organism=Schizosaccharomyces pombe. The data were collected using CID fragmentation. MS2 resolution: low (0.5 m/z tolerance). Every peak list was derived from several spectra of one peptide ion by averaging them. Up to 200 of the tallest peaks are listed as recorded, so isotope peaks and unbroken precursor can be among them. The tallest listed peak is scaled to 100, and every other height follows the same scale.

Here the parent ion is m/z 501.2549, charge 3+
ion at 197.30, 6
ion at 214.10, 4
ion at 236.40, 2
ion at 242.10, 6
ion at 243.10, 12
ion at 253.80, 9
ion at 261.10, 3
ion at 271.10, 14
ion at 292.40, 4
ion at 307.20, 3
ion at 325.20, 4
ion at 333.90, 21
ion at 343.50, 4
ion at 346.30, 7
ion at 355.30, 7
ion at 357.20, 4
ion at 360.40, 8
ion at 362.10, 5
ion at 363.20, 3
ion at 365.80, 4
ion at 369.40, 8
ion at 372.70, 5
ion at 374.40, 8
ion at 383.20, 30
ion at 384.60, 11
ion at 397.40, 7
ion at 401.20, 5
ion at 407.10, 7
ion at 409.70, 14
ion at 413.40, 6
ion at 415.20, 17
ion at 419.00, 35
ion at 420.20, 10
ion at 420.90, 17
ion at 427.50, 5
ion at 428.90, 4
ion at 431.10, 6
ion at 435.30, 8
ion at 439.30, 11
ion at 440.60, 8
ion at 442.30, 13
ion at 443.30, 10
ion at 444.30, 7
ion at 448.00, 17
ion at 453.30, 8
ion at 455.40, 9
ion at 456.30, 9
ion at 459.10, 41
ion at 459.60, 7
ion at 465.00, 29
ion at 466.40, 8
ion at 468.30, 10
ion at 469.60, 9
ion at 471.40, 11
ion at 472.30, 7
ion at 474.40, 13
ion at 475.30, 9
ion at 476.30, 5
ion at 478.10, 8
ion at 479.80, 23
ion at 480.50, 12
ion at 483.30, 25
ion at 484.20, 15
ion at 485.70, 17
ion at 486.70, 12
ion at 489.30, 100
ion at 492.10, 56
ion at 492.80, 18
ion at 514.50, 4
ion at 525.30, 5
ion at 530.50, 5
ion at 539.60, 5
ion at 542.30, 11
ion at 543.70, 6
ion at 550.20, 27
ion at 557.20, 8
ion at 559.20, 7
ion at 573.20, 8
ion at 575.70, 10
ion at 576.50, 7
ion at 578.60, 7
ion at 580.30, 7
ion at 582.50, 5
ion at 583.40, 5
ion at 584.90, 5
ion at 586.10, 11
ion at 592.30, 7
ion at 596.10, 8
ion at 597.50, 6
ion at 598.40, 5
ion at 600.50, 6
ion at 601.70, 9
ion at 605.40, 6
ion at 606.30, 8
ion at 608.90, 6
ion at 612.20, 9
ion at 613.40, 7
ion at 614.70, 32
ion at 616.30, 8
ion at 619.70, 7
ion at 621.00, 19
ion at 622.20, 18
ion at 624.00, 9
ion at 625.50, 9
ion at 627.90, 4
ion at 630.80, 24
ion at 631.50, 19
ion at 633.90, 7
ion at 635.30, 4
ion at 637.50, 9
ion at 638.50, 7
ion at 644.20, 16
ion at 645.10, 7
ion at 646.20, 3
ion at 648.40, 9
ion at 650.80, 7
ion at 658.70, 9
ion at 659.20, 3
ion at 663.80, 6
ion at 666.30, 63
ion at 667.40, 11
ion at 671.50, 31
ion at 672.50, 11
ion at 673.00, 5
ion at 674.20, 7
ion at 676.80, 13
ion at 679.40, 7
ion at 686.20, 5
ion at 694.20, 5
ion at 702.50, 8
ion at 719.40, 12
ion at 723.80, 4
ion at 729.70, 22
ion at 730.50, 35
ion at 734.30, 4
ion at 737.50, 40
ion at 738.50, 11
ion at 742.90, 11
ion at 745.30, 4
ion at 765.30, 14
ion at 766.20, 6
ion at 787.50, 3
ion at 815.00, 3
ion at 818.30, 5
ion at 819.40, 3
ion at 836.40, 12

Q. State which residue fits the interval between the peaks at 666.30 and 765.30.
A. Peak-to-peak difference 99.00; matches valine (V), residue mass 99.07.

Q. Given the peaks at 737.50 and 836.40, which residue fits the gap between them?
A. The spacing comes out at 98.90. That corresponds to valine (V), residue mass 99.07.

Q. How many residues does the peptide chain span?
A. Residue count: 13.

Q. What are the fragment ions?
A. 242.10 (b_2), 369.40 (b_7++), 383.20 (y_6++), 419.00 (b_8++ or y_3), 468.30 (y_8++), 542.30 (b_10++), 630.80 (y_11++), 666.30 (y_5), 667.40 (y_5 M+1), 737.50 (b_7), 738.50 (b_7 M+1), 765.30 (y_6), 766.20 (y_6 M+1), 836.40 (b_8)

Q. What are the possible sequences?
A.
1. QIPIDGIVC(+57.02)SPM(+15.99)R | 99%

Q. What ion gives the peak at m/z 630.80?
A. mz=630.80; ion=y_11++; description=the last 11 residues (PIDGIVCSPMR), charge 2+

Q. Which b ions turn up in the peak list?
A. b2, b7, b8 and b10.